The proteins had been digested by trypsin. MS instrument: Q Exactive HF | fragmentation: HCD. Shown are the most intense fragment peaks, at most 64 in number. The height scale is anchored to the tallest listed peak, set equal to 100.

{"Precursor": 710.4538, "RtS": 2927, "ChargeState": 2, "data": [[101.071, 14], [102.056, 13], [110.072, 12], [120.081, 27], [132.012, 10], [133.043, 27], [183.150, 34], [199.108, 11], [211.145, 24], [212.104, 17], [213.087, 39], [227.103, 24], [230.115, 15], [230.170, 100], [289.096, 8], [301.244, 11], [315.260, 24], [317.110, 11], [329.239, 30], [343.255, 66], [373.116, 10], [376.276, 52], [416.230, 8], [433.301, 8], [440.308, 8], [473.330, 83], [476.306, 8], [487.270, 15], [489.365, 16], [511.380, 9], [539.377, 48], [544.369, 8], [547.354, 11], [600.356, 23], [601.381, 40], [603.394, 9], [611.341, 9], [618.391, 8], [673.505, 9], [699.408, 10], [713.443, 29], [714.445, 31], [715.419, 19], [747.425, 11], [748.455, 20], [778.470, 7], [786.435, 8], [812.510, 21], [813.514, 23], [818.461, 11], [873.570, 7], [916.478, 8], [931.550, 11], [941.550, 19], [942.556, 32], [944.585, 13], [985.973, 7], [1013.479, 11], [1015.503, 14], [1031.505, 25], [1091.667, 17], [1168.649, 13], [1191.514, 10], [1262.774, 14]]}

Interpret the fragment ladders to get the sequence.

Precursor (2+) at m/z 710.4538: neutral mass 1418.893 Da.

y series | from C-terminus | start H2O + H+ (19.018):
y1 376.276: +357.258 = K(+229.16)
y2 489.365: +113.089 = L/I
y 873.570: +384.205 = residues not identified by this step
y 1091.667: +218.097 = a gap that could be A + F
Last y ion to MH+: 328.23 = V with the terminal +229.16

From the N-terminus, the b series, with one proton (1.007) as its origin:
b1 329.239: +328.232 = V with the terminal +229.16
b2 476.306: +147.067 = F
b3 547.354: +71.048 = A
b4 618.391: +71.037 = A
b5 747.425: +129.034 = E
b6 818.461: +71.036 = A
b7 931.550: +113.089 = L/I
Last b ion to MH+ minus water: 470.34 = a gap that could be K(+229.16) + L/I

The spectrum is assigned to [TMT6plex]-VFAAEALLK[TMT6plex], calculated mass 1418.890 Da. The mass differences alone cannot distinguish L from I.

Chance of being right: 0.99
Annotated peaks:
mz,ion
102.056,immonium E
120.081,immonium F
230.170,intact tag
301.244,a1
329.239,b1
376.276,y1
476.306,b2
489.365,y2
547.354,b3
618.391,b4
747.425,b5
818.461,b6
873.570,y6
931.550,b7
944.585,y7
1091.667,y8
Further peaks fit a co-eluting peptide: [TMT6plex]-QEILVEPEPLFGAPK[TMT6plex] (3+, m/z 709.08): y2 473.330, b2 487.270, y3 544.369, b3 600.356, b4 713.443, y5 748.455, b5 812.510, b6 941.550